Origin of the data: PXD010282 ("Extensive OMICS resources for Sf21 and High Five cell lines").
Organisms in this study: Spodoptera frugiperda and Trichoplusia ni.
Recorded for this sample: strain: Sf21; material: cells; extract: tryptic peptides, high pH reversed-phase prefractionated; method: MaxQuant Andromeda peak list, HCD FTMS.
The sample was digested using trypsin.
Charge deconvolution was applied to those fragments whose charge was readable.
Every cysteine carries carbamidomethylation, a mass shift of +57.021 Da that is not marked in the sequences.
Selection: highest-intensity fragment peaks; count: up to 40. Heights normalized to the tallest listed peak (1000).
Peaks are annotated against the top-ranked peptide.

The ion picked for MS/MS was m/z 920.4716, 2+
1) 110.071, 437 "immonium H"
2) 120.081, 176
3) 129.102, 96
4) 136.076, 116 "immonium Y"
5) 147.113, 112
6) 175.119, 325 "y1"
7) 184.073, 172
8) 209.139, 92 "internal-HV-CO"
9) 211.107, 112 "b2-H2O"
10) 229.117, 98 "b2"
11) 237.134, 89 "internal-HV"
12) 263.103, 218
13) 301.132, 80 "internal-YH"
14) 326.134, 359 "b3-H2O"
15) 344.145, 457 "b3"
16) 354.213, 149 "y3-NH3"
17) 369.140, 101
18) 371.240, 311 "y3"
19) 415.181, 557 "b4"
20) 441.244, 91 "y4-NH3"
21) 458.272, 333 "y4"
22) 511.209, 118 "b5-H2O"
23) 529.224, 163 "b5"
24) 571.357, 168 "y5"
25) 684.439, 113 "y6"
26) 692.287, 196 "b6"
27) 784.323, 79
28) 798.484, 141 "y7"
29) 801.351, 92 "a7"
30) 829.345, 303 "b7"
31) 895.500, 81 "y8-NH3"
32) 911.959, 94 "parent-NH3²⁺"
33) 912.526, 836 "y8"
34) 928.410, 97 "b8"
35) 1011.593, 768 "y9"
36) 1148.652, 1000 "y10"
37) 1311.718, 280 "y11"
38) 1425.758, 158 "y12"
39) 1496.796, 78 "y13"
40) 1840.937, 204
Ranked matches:
1. [+27.9949]-LSDANYHVNNLLSPVR [90%]
Mods: formylation on the N-terminus; Elemental formula: C80H126N24O26; Theoretical neutral mass: 1838.9275 Da; Mass error: +0.6 ppm; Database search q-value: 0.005; Precursor neutral mass: 1838.929 Da; Order taken from the database: L1-S2, P14-V15